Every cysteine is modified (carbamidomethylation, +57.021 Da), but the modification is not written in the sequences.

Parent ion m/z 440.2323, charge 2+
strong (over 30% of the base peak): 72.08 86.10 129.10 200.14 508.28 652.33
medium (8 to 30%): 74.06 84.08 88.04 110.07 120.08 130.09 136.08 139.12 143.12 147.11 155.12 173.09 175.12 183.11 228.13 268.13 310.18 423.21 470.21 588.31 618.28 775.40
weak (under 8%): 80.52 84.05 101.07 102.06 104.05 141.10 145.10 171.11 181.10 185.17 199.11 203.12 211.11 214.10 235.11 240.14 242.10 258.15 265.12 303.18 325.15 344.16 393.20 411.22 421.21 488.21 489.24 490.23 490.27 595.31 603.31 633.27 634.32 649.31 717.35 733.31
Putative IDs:
- NLGSPTYK - 0.99
PTMs: none; Monoisotopic mass: 878.4498 Da; Mass error: +0.3 ppm; Share of listed intensity explained: 59%; Backbone bonds with an ion: 6 of 7; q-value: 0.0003; Residues whose order the peaks leave open: N1-L2
Annotated peaks: 74.06 T immonium, 84.08 K-17 immonium, 86.10 L/I immonium, 129.10 y1-18, 130.09 y1-17, 136.08 Y immonium, 143.12 LG-28 internal, 147.11 y1, 171.11 LG internal, 181.10 PT-18 internal, 199.11 PT internal, 200.14 a2, 211.11 b2-17, 228.13 b2, 240.14 LGS-18 internal, 258.15 LGS internal, 265.12 TY internal, 268.13 b3-17, 310.18 y2, 411.22 y3, 490.27 y4-18, 508.28 y4, 595.31 y5, 634.32 y6-18, 652.33 y6

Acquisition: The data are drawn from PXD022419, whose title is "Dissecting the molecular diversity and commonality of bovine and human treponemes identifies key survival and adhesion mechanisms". Experimental condition: organism: Treponema phagedenis; material: cell pellet. Proteins were digested with trypsin. Analysis was carried out on Q Exactive.